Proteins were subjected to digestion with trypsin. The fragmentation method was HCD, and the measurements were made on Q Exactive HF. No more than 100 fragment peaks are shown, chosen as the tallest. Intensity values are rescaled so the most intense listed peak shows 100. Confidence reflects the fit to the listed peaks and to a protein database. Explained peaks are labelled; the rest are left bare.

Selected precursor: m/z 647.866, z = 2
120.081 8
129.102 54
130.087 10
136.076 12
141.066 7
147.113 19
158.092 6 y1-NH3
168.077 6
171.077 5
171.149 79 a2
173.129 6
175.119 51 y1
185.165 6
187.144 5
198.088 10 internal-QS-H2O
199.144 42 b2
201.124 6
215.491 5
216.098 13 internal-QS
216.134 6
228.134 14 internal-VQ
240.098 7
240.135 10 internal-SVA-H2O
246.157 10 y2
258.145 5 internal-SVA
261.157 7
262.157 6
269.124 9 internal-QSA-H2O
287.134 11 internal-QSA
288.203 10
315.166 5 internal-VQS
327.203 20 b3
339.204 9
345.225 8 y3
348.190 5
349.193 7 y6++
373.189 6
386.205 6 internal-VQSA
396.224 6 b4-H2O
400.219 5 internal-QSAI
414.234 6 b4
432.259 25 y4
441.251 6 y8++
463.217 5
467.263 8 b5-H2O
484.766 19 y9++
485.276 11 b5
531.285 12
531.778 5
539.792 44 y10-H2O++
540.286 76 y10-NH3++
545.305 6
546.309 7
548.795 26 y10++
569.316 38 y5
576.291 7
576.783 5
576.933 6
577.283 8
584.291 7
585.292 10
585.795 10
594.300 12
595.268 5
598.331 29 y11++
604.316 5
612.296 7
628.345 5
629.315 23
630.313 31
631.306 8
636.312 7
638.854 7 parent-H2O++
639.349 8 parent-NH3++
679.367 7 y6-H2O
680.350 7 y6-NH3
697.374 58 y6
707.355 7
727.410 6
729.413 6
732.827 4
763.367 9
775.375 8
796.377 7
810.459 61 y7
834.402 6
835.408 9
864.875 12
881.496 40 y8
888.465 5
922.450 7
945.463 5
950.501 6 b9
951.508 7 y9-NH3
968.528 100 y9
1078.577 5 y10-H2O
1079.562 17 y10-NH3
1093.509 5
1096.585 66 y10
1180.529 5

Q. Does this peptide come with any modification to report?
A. No modification to report.

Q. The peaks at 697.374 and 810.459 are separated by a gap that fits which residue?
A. gap=113.085; residue=leucine or isoleucine (L/I); residue mass=113.084

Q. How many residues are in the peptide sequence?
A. 12 residues long.

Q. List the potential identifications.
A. VVQSAIQHSVAR (99%)

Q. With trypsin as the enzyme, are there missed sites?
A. There are none.